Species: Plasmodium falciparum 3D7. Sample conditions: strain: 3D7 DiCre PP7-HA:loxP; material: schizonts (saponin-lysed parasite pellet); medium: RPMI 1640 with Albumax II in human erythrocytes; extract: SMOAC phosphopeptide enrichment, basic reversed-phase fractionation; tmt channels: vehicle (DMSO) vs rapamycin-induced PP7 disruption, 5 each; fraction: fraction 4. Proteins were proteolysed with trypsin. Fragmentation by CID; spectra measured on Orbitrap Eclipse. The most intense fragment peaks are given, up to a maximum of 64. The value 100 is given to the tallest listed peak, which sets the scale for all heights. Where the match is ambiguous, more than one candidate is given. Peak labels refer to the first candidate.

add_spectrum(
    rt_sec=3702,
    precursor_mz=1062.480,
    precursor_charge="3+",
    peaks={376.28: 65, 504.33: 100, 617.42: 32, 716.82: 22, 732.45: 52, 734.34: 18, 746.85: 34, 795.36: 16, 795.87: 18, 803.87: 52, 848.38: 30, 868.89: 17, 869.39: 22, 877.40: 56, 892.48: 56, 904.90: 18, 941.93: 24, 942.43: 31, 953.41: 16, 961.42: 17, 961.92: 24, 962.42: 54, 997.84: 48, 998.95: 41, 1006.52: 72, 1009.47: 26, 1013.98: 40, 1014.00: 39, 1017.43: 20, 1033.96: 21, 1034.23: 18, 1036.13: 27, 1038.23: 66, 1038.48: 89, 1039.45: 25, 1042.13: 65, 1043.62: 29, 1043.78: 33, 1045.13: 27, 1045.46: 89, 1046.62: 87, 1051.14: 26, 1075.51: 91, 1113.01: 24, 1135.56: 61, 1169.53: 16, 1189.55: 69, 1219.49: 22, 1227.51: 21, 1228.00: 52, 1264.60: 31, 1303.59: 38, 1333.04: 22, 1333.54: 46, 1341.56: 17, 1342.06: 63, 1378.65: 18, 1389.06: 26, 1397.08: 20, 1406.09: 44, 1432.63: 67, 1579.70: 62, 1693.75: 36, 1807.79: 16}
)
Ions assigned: 376.28 y1 +K[TMT6plex], 504.33 y2 +Q, 617.42 y3 +I, 732.45 y4 +D, 892.48 y5 +C[Carbamidomethyl], 1006.52 y6 +N, 1135.56 y7 +E, 1264.60 y8 +E, 1378.65 y9 +N, 746.85 y10^2+ +N, 803.87 y11^2+ +N, 877.40 y12^2+ +F, 941.93 y13^2+ +E, 998.95 y14^2+ +N, 1169.53 y17^2+ +NLN, 734.34 b4, 848.38 b5 +N, 962.42 b6 +N, 1075.51 b7 +L, 1189.55 b8 +N, 1303.59 b9 +N, 1432.63 b10 +E, 1579.70 b11 +F, 1693.75 b12 +N, 1807.79 b13 +N, 795.36 y11-NH3^2+, 868.89 y12-NH3^2+, 795.87 y11-NH3^2+ iso1, 869.39 y12-NH3^2+ iso1, 942.43 y13^2+ iso1
Sequence: [TMT6plex]-NEM[Oxidation]NNNLNNEFNNNEENC[Carbamidomethyl]DIQK[TMT6plex] (confident)
Modifications: a TMT 6/10/11-plex tag on the N-terminus, oxidation on M3, carbamidomethylation on C18 and a TMT 6/10/11-plex tag on K22
Formula: C122[13C]8H203N37[15N]2O50S2
Intensity explained: 51%
Bond coverage: 18 of 21
From protein: GPI-anchored micronemal antigen (PF3D7_0828800, Q8IBB9)
Protein positions: 51-72
Neutral mass: 3184.418 Da